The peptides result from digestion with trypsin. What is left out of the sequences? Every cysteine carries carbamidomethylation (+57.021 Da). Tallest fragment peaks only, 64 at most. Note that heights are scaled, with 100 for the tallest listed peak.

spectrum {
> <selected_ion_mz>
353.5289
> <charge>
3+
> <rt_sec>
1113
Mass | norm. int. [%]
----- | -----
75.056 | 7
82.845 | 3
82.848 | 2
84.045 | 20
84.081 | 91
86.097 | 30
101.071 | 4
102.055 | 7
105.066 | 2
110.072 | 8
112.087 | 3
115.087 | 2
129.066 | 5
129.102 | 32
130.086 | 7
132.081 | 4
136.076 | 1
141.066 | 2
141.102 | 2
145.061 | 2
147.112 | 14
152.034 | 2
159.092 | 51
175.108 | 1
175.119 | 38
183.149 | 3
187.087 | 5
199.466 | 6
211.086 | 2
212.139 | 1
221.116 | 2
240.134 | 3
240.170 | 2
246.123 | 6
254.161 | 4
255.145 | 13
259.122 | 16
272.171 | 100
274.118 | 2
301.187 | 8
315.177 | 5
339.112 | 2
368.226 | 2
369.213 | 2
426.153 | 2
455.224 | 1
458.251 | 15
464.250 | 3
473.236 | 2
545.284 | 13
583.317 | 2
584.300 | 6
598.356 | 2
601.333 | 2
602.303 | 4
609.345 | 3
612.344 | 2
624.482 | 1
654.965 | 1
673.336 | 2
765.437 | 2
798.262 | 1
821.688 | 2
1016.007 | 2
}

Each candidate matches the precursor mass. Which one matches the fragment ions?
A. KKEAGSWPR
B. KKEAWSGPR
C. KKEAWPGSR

Option A: KKEAGSWPR.

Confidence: 99%
Fragment assignments: y1 175.119 | y2 272.171 | y3 458.251 | y4 545.284 | y5 602.303 | y6 673.336 | b2^2 129.102 | b6 601.333 | y2-H2O 254.161 | y2-NH3 255.145 | y3-NH3^2 221.116 | b2-NH3 240.170 | b3-H2O 368.226 | b3-NH3 369.213 | b6-H2O 583.317 | b6-NH3 584.300 | int(AG-CO) 101.071 | int(AG) 129.066 | int(GS) 145.061 | int(SW-CO) 246.123 | int(SW) 274.118 | immonium E-H2O 84.045 | immonium K-NH3 84.081 | immonium E 102.055 | immonium R-NH3 112.087 | immonium W 159.092